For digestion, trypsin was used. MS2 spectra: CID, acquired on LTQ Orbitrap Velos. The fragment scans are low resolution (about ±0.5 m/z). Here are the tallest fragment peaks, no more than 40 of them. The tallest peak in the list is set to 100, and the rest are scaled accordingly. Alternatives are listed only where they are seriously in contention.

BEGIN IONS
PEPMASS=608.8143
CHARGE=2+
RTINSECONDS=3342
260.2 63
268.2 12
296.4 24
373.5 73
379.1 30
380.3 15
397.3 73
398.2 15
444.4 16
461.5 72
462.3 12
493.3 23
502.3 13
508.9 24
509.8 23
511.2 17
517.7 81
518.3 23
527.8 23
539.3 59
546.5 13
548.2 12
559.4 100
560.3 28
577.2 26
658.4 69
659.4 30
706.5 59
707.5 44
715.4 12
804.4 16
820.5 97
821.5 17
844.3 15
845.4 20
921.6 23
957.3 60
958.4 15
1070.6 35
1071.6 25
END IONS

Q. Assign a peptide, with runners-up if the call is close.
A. (pyro)-QALTNM(ox)GEILK
Assignment confidence: 99%

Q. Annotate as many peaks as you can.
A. 260.2 y2, 268.2 a3, 373.5 y3, 397.3 b4, 398.2 b4 isotope, 461.5 y8^2+, 493.3 b5-18, 502.3 y4, 508.9 y9-18^2+, 511.2 b5, 517.7 y9^2+, 559.4 y5, 560.3 y5 isotope, 658.4 b6, 659.4 b6 isotope, 706.5 y6, 715.4 b7, 820.5 y7, 821.5 y7 isotope, 844.3 b8, 921.6 y8, 1070.6 b10, 1071.6 b10 isotope